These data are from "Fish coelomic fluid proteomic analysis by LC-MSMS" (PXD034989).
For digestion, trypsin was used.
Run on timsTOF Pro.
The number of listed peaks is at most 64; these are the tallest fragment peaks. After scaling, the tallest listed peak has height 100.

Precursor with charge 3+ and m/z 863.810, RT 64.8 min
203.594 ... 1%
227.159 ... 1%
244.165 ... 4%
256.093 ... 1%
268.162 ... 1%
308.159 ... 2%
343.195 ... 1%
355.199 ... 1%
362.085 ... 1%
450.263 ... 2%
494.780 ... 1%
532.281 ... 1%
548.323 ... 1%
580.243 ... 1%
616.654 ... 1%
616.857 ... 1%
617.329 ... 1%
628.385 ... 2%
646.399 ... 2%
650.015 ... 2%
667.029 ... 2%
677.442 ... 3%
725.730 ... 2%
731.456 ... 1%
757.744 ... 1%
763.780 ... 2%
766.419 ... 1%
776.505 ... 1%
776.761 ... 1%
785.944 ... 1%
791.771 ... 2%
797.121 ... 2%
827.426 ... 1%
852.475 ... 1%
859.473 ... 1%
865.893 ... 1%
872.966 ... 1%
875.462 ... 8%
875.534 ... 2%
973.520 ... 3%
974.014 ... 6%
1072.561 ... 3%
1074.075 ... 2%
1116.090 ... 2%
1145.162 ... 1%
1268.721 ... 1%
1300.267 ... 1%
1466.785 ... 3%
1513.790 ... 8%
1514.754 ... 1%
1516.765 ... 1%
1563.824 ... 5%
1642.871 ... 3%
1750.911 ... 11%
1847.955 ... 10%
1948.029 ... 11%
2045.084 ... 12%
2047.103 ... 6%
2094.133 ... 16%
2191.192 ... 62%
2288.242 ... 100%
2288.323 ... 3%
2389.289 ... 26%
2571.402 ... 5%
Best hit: TVTPPPAALVKPGTTHTYEWVVPK [probable]
Calculated monoisotopic mass: 2588.4003 Da | Measured neutral mass: 2588.408 Da
Marked peaks:
- 244.165: y2
- 580.243: int. TYEW
- 628.385: y5
- 1514.754: y13
- 1642.871: y14
- 2094.133: y19
- 2191.192: y20
- 2288.242: y21
- 2389.289: y22